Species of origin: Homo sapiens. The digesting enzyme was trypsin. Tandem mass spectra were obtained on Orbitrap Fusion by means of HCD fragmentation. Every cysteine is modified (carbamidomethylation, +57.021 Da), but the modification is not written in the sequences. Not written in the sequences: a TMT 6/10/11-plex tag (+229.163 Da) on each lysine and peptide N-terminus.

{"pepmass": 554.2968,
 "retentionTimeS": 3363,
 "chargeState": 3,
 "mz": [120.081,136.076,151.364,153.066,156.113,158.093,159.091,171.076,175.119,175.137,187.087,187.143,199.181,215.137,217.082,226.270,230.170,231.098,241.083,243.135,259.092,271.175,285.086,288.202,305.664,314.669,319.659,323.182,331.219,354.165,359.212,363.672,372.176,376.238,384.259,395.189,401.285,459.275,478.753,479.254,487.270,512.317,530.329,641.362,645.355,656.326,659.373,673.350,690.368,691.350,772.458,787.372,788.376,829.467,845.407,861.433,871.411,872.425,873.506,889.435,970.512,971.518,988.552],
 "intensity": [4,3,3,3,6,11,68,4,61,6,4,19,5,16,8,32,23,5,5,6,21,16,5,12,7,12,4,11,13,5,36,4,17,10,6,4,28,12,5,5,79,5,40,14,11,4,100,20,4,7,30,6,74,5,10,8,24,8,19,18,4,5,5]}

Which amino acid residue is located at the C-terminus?
That is arginine (R).

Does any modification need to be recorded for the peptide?
No modifications to list.

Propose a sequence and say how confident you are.
EQWDTIEELIR
Match confidence: firm, 99%

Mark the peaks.
* 158.093 = y1-17
* 159.091 = immonium W
* 175.119 = y1
* 187.143 = int. TI-28
* 215.137 = int. TI
* 217.082 = int. DT
* 230.170 = whole tag
* 231.098 = int. EE-28
* 241.083 = int. EE-18
* 243.135 = int. IE
* 259.092 = int. EE
* 271.175 = y2-17
* 288.202 = y2
* 331.219 = a1
* 354.165 = int. IEE-18
* 359.212 = b1
* 372.176 = int. IEE
* 384.259 = y3-17
* 401.285 = y3
* 459.275 = a2
* 487.270 = b2
* 512.317 = y4-18
* 530.329 = y4
* 641.362 = y5-18
* 645.355 = a3
* 656.326 = b3-17
* 659.373 = y5
* 673.350 = b3
* 772.458 = y6
* 788.376 = b4
* 871.411 = b5-18
* 873.506 = y7
* 970.512 = y8-18
* 971.518 = y8-18 isotope

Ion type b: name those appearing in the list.
b1, b2, b3 and b4.